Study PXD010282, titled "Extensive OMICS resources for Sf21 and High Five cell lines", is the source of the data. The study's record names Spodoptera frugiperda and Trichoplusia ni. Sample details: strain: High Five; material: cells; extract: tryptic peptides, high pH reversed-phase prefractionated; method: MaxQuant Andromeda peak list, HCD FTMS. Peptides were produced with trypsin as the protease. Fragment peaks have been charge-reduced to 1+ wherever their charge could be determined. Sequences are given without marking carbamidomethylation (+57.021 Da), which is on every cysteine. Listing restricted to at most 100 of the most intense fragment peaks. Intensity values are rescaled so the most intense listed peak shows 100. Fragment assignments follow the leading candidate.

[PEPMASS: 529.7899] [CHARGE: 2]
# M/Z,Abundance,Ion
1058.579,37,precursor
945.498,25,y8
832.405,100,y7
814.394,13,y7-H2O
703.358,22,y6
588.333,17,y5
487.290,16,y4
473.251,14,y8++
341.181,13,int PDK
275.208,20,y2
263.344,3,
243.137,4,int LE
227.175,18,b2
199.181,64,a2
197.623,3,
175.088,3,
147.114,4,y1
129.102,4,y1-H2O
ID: LLEDTPDKK
How sure: 0.99
Mods: none | Molecular formula: C46H79N11O17 | Calculated mass: 1057.5655 Da | Precursor error: -0.3 ppm | Matched intensity: 98% | Backbone bonds with an ion: 7 of 8 | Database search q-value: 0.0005 | Protein: CCAAT/enhancer-binding protein gamma (LOC113494259, A0A7E5VJE1) | Observed mass: 1057.565 Da | Order not fixed by the main ion series: P6-D7